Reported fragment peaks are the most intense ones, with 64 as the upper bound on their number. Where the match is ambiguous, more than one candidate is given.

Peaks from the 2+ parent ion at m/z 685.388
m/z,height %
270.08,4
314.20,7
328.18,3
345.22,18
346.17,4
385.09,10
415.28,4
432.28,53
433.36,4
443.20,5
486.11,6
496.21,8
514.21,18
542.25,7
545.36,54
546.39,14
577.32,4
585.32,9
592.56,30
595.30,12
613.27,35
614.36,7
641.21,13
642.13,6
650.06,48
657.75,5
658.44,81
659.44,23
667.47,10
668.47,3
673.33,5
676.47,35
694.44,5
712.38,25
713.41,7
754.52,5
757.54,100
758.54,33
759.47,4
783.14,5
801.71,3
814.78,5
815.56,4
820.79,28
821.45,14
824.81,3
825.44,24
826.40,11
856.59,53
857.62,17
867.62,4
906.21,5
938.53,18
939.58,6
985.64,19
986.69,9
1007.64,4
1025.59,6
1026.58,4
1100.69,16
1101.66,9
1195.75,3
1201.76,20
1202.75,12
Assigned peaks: 757.54 = y7+; 658.44 = y6+; 545.36 = y5+; 856.59 = y8+; 432.28 = y4+; 650.06 = y12++; 613.27 = b6+; 676.47 = p-H2O++; 758.54 = y7+ isotope; 592.56 = y11-H2O++; 712.38 = b7+; 825.44 = b8+; 659.44 = y6+ isotope; 1201.76 = y11+; 985.64 = y9+; 345.22 = y3+; 514.21 = b5+; 938.53 = b9+; 857.62 = y8+ isotope; 1100.69 = y10+; 546.39 = y5+ isotope; 595.30 = b6-H2O+; 1202.75 = y11+ isotope; 826.40 = b8+ isotope; 385.09 = b4+; 1101.66 = y10+ isotope; 585.32 = a6+; 986.69 = y9+ isotope; 496.21 = b5-H2O+; 614.36 = b6+ isotope; 713.41 = b7+ isotope; 1025.59 = b10+; 939.58 = b9+ isotope; 694.44 = b7-H2O+; 1007.64 = b10-H2O+; 433.36 = y4+ isotope; 270.08 = b3+; 415.28 = y4-NH3+; 1026.58 = b10+ isotope; 1195.75 = b12+; 328.18 = y3-NH3+
Peptide matches:
1) APTDEVVIISGLR (high)
Theoretical neutral mass: 1368.7613 Da; Share of listed intensity explained: 85%; Cleavages seen: 11 of 12; Protein: Flotillin (SAMN02745229_00320, A0A1M5QHN4); Taxon: Butyrivibrio fibrisolvens

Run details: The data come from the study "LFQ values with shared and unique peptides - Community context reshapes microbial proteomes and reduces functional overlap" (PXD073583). Cell pellets sonicated, proteins separated by SDS-PAGE with in-gel digestion, or S-Trap plus basic pH reversed-phase fractionation for pairwise pellets; supernatants enriched with StrataClean beads then gel. C18 nanoLC, CID data-dependent MS/MS on LTQ Orbitrap, Velos Pro or Elite. Sample details: medium: YCFA medium. The peptides come from proteins digested with trypsin. Peptides were fragmented with CID. Fragment masses are of low resolution, good to about 0.5 m/z.